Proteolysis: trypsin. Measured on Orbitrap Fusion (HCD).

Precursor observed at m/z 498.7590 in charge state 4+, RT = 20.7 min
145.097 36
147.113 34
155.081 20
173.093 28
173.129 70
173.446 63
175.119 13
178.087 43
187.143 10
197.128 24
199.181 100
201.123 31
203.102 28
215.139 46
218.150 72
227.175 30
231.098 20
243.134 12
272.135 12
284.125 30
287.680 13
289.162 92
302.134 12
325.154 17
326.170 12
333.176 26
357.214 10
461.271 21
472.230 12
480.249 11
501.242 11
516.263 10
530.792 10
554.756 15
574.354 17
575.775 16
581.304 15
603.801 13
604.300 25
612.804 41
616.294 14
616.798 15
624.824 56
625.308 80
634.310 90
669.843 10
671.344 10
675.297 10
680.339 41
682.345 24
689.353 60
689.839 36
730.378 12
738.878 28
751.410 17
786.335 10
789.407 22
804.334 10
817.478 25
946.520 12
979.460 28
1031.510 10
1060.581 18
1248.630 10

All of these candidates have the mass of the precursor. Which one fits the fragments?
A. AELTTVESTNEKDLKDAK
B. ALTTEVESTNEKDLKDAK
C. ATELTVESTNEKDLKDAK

Answer: C
Matched b and y ions by option: 17 for A, 16 for B and 19 for C.

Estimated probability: 99%
Annotation:
147.11: y1+
218.15: y2+
333.18: y3+
461.27: y4+
574.35: y5+
287.68: y5++
817.48: y7+
946.52: y8+
1060.58: y9+
530.79: y9++
581.30: y10++
1248.63: y11+
624.82: y11++
689.35: y12++
738.88: y13++
789.41: y14++
173.09: b2+
302.13: b3+
516.26: b5+
201.12: y2-NH3+
680.34: y12-H2O++
730.38: y13-NH3++
155.08: b2-H2O+
284.13: b3-H2O+
145.10: a2+
357.21: internal KDL